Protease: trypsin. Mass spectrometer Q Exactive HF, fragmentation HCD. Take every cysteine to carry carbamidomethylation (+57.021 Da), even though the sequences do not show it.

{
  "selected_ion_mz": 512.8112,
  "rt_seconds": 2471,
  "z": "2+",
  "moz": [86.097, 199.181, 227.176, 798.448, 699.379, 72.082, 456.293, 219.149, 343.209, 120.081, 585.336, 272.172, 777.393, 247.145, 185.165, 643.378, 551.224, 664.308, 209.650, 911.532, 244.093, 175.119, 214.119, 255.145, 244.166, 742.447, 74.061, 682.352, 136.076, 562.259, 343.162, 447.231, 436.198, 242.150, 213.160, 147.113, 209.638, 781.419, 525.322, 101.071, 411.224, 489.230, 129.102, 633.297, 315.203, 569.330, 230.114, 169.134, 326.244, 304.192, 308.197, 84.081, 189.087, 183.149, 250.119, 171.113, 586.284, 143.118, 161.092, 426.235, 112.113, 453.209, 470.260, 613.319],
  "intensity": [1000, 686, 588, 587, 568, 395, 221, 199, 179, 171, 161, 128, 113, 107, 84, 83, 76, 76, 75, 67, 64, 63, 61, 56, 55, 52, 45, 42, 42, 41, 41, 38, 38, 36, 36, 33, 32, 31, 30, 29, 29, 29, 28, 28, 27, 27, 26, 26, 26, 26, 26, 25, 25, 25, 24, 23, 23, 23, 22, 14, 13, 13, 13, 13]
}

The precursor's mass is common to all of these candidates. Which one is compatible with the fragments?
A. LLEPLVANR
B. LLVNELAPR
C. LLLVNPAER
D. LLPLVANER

Answer: B
Matched ions (b and y): 4 for A, 11 for B, 5 for C and 4 for D.

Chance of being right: 99%
Fragment matches: {"72.082": "imm. V", "86.097": "imm. L/I", "175.119": "y1", "185.165": "internal LV-CO", "199.181": "a2", "213.160": "internal LV", "214.119": "internal VN", "227.176": "b2", "244.093": "internal NE", "255.145": "y2-NH3", "272.172": "y2", "326.244": "b3", "343.162": "internal VNE", "343.209": "y3", "411.224": "internal ELAP", "456.293": "y4", "569.330": "b5", "585.336": "y5", "682.352": "y6-NH3", "699.379": "y6", "781.419": "y7-NH3", "798.448": "y7", "911.532": "y8"}